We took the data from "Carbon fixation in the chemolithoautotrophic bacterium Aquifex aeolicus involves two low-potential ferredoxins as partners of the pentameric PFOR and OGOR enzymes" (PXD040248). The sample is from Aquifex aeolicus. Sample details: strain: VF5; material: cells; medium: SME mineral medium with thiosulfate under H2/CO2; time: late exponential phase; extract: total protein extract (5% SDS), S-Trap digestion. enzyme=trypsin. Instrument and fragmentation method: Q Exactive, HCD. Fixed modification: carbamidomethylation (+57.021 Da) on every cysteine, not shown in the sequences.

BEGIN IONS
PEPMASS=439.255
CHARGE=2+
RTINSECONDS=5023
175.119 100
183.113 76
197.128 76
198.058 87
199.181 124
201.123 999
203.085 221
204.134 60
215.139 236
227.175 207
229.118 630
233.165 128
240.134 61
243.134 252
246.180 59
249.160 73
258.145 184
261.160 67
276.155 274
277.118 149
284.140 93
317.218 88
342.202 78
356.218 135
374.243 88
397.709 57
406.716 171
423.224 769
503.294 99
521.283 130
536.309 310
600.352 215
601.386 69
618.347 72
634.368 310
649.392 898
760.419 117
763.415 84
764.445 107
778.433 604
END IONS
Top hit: VELIFEK
Confidence: high
Molecular formula: C42H68N8O12; Theoretical neutral mass: 876.4957 Da; Matched intensity: 73%; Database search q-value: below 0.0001; Taxon: Aquifex aeolicus; Order not shown by the fragments: E6-K7
Fragment matches: y2 +EK 276.16, y3 +F 423.22, y4 +I 536.31, y5 +L 649.39, y6 +E 778.43, b2 +VE 229.12, b3 +L 342.20, y2-H2O 258.15, y6-H2O 760.42, a2 201.12, internal LI-CO 199.18, internal EL-CO 215.14, internal LI 227.18, internal IF-CO 233.17, internal EL 243.13, internal IF 261.16, internal FE 277.12, internal ELI 356.22, internal LIF 374.24